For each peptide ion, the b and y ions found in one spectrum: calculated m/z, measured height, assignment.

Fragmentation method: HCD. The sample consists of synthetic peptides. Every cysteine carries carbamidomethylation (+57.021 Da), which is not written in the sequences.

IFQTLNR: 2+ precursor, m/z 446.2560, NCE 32
175.119 11 y1
261.160 12 b2
289.162 9 y2
389.218 2 b3
402.246 12 y3
503.294 55 y4
631.352 100 y5
778.421 46 y6

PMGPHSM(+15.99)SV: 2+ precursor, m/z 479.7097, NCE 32
118.086 63 y1
205.118 28 y2
229.101 41 b2
260.620 26 b5^2+
286.122 21 b3
304.136 31 b6^2+
377.654 36 b7^2+
421.170 29 b8^2+
439.186 10 y4
520.234 39 b5
576.245 27 y5
607.266 9 b6
673.297 25 y6
730.319 100 y7
861.359 83 y8

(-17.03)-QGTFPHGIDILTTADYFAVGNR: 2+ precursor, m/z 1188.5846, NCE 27
175.119 85 y1
346.183 39 y3
417.177 21 b4
445.252 13 y4
516.289 25 y5
651.289 72 b6
663.357 15 y6
708.310 34 b7
821.394 52 b8
826.421 54 y7
931.973 14 y17^2+
936.421 56 b9
941.448 12 y8
980.500 100 y18^2+
1012.485 31 y9
1049.505 40 b10
1054.034 14 y19^2+
1113.532 23 y10
1162.589 37 b11
1214.580 48 y11
1263.637 10 b12
1327.664 38 y12
1440.748 30 y13
1550.749 21 b15
1555.775 34 y14
1668.859 8 y15
1725.881 42 y16
1862.940 8 y17

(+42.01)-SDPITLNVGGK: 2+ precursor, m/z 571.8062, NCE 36
147.113 15 y1
204.134 7 y2
261.156 30 y3
294.179 11 y6^2+
342.130 20 b3
360.224 17 y4
449.771 29 y9^2+
455.214 2 b4
474.267 25 y5
507.285 1 y10^2+
587.351 24 y6
688.399 100 y7
801.483 26 y8
898.536 15 y9

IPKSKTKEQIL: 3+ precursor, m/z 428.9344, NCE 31
132.102 48 y1
211.144 6 b2
245.186 11 y2
339.239 4 b3
473.782 2 y8^2+
520.809 100 b9^2+
537.830 17 y9^2+
577.351 16 b10^2+
586.356 71 y10^2+
630.382 5 y5
731.430 5 y6
783.509 2 b7
859.525 4 y7
912.551 2 b8
946.557 27 y8
1040.610 9 b9
1074.652 3 y9

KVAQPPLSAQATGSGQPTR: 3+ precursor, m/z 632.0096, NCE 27
175.119 4 y1
228.171 1 b2
276.167 1 y2
299.208 3 b3
311.190 3 b6^2+
373.219 38 y3
402.204 13 y8^2+
411.248 10 b8^2+
427.266 35 b4
446.766 12 b9^2+
501.278 7 y4
501.752 3 y10^2+
510.795 19 b10^2+
524.319 4 b5
546.314 26 b11^2+
558.299 32 y5
596.838 10 b12^2+
625.349 4 b13^2+
645.331 35 y6
668.865 3 b14^2+
685.855 3 y14^2+
702.353 100 y7
761.405 3 b16^2+
803.401 76 y8
821.488 19 b8
860.455 3 b18^2+
874.438 54 y9
892.525 28 b9
1002.496 10 y10
1020.584 15 b10
1091.621 13 b11
1160.565 1 y12

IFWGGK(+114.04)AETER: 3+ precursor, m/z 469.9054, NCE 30
175.119 20 y1
261.160 29 b2
304.162 7 y2
402.214 1 b6^2+
405.209 37 y3
424.217 30 y6^2+
447.239 2 b3
452.728 26 y7^2+
481.239 26 y8^2+
504.261 3 b4
534.252 46 y4
552.777 2 b9^2+
561.282 1 b5
574.278 71 y9^2+
605.289 100 y5
647.812 16 y10^2+
847.427 14 y6
904.448 25 y7
961.470 77 y8
1147.549 2 y9

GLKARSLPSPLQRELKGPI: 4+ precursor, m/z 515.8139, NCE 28
171.113 11 b2
229.155 17 y2
286.176 11 y3
363.735 17 b7^2+
445.598 17 y12^3+
455.777 6 b9^2+
483.293 11 y13^3+
575.851 28 y10^2+
588.016 44 y16^3+
592.360 11 b16^3+
611.367 11 b17^3+
619.367 11 y11^2+
630.714 100 y17^3+
667.893 50 y12^2+
726.462 11 b7

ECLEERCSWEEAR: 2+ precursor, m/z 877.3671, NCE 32
175.119 38 y1
246.156 100 y2
290.081 25 b2
375.199 25 y3
547.246 38 y8^2+
611.767 62 y9^2+
777.353 12 y6
812.846 62 y12^2+
937.383 25 y7
1379.536 25 b10
1508.578 38 b11
1579.615 12 b12

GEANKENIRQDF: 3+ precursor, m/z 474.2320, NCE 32
166.086 36 y1
187.071 96 b2
258.108 7 b3
281.113 7 y2
500.246 10 b5
506.762 11 b9^2+
525.272 40 y8^2+
565.273 65 y4
582.294 40 y9^2+
617.812 100 y10^2+
628.305 35 b11^2+
678.357 20 y5
743.332 5 b7
792.400 48 y6
921.442 71 y7
1049.537 14 y8

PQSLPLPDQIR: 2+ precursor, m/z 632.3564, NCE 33
175.119 3 y1
226.119 30 b2
313.151 29 b3
416.262 11 y3
419.743 2 y7^2+
426.235 8 b4
523.287 1 b5
628.341 17 y5
741.425 4 y6
838.478 100 y7
951.562 9 y8
1038.594 38 y9
1166.653 3 y10

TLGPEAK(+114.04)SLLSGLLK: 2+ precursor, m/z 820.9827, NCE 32
147.113 15 y1
215.139 15 b2
260.197 22 y2
272.160 6 b3
373.281 5 y3
430.302 15 y4
498.256 4 b5
517.334 28 y5
569.293 4 b6
572.358 5 y10^2+
630.419 20 y6
685.406 81 y12^2+
713.917 100 y13^2+
743.503 13 y7
770.459 11 y14^2+
811.431 7 b7
830.535 63 y8
898.463 3 b8
1011.547 3 b9
1072.672 37 y9
1124.631 4 b10
1143.710 34 y10
1268.684 4 b12
1272.752 13 y11
1369.805 10 y12
1381.769 4 b13
1426.826 31 y13

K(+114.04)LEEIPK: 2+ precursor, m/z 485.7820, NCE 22
147.113 7 y1
244.166 100 y2
356.229 18 b2
357.250 12 y3
485.272 11 b3
614.314 9 b4
615.335 31 y5
727.398 48 b5
728.419 18 y6
824.451 3 b6

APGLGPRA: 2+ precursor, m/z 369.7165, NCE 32
169.097 7 b2
226.119 5 b3
325.193 2 b7^2+
334.198 38 y7^2+
343.209 4 y3
400.230 33 y4
513.314 20 y5
570.336 100 y6
667.389 11 y7